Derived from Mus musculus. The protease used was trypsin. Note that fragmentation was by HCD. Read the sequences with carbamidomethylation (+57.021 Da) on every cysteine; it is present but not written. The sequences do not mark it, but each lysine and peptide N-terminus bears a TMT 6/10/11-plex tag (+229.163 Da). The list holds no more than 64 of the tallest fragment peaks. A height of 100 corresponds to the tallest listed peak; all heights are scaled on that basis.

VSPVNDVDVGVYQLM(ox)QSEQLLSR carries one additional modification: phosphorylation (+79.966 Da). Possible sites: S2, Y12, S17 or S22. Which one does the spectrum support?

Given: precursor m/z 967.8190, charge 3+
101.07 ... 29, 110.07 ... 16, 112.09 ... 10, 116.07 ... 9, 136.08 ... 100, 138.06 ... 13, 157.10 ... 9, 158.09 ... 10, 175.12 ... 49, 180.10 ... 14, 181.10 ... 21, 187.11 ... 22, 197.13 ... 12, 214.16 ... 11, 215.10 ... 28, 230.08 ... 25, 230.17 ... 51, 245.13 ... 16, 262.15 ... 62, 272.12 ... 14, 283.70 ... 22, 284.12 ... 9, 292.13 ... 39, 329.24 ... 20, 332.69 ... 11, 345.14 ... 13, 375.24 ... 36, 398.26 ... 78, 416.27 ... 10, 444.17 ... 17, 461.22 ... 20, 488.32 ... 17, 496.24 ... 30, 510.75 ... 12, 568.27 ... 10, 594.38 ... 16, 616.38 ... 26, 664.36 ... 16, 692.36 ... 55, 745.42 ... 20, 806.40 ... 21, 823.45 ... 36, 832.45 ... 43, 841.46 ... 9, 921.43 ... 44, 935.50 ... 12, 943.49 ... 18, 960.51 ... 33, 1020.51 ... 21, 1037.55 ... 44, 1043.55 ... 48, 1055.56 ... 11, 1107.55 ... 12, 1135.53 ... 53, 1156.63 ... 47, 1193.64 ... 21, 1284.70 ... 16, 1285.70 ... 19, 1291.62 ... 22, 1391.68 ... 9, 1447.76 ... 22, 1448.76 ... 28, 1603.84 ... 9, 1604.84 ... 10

Putting the modification on S2 matches b4 at 692.36, b6 at 921.43 and b8 at 1135.53; putting it on Y12 does not. Placement on S2 fits b4 at 692.36, b6 at 921.43 and b8 at 1135.53; placement on S17 does not. S2, not S22, is consistent with y2 at 262.15, b4 at 692.36 and b8 at 1135.53. The location is S2: VS(ph)PVNDVDVGVYQLM(ox)QSEQLLSR.

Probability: 99%
Interpreted peaks: {"175.12": "y1 +R", "262.15": "y2 +S", "375.24": "y3 +L", "488.32": "y4 +L", "616.38": "y5 +Q", "745.42": "y6 +E", "832.45": "y7 +S", "960.51": "y8 +Q", "1107.55": "y9 +M(ox)", "329.24": "b1 +V", "496.24": "b2 +S(ph)", "692.36": "b4 +PV", "806.40": "b5 +N", "921.43": "b6 +D", "1020.51": "b7 +V", "1135.53": "b8 +D", "1291.62": "b10 +VG", "158.09": "y1-NH3", "245.13": "y2-NH3", "943.49": "y8-NH3", "1043.55": "y9-CH4SO", "1156.63": "y10-CH4SO", "1284.70": "y11-CH4SO", "1447.76": "y12-CH4SO", "1603.84": "y14-CH4SO", "398.26": "b2-H3PO4", "594.38": "b4-H3PO4", "823.45": "b6-H3PO4", "1037.55": "b8-H3PO4", "1193.64": "b10-H3PO4", "664.36": "a4", "157.10": "VG internal", "187.11": "DV-CO internal", "197.13": "PV internal", "215.10": "DV internal", "230.08": "ND internal", "272.12": "DVG internal", "292.13": "YQ internal", "345.14": "QSE internal", "444.17": "NDVD internal", "101.07": "Imm-Q", "112.09": "Imm-R-NH3", "136.08": "Imm-Y", "230.17": "cleaved tag", "1285.70": "y11-CH4SO M+1", "1448.76": "y12-CH4SO M+1", "1604.84": "y14-CH4SO M+1"}